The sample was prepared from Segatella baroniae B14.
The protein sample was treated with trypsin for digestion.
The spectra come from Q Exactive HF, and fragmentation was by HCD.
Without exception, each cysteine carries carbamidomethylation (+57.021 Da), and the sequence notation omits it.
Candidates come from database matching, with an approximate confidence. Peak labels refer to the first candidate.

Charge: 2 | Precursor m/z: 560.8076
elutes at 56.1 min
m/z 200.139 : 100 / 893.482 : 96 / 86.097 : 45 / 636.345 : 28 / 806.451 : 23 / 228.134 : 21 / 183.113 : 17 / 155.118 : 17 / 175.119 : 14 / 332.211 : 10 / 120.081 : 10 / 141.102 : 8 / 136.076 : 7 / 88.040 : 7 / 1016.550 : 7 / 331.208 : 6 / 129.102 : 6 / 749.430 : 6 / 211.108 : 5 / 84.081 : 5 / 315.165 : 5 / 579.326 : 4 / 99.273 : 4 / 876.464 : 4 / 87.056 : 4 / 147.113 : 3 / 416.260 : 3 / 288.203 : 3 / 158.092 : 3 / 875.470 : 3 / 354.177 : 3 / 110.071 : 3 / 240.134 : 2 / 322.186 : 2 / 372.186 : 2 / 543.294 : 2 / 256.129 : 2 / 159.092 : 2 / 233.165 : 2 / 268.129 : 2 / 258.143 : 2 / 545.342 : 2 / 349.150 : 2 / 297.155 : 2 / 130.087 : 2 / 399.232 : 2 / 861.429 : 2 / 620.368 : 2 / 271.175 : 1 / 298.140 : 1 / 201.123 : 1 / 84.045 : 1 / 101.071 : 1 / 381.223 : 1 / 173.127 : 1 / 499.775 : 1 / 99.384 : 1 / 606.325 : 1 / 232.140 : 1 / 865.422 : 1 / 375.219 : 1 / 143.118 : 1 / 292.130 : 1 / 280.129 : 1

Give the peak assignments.
y1 +R at 175.119, y2 +L at 288.203, y3 +Q at 416.260, y4 +Y at 579.326, y5 +G at 636.345, y6 +L at 749.430, y6²⁺ at 375.219, y7 +G at 806.451, y8 +S at 893.482, b2 +NI at 228.134, b3 +S at 315.165, b4 +G at 372.186, y1-NH3 at 158.092, y2-NH3 at 271.175, y3-NH3 at 399.232, y8-H2O at 875.470, y8-NH3 at 876.464, b2-NH3 at 211.108, b3-H2O at 297.155, b3-NH3 at 298.140, b4-H2O at 354.177, a1 at 87.056, a2 at 200.139, IS-CO internal at 173.127, IS-H2O internal at 183.113, IS internal at 201.123, ISG-H2O internal at 240.134, ISG internal at 258.143, YQ internal at 292.130, GYQ internal at 349.150, imm(Q-NH3) at 84.045, imm(L/I) at 86.097, imm(Q) at 101.071, imm(Y) at 136.076

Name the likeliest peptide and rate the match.
NISGLGYQLR
P(correct): 99%

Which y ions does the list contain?
y1, y2, y3, y4, y5, y6, y7 and y8.